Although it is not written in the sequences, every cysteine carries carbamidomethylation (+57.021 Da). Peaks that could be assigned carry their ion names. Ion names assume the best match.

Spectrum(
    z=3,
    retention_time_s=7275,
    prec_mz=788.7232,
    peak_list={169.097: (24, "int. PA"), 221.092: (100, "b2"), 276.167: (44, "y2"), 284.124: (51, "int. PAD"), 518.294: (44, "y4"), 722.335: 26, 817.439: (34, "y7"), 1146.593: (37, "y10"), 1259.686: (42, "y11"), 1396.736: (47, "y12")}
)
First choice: YGYPADVMAHLESLALDLETR [probable]
Modifications: none | Chemical formula: C105H162N26O34S | Monoisotopic mass: 2363.1467 Da | Backbone bonds with an ion: 7 of 20 | Precursor neutral mass: 2363.148 Da | Stretches of unproven order: Y1-G2, Y3-A9, E12-L14, A15-D17, L18-E19, T20-R21

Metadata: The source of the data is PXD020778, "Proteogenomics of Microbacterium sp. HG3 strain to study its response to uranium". Source species: Microbacterium sp. The proteins had been digested by trypsin. Mass spectrometer: Q Exactive HF.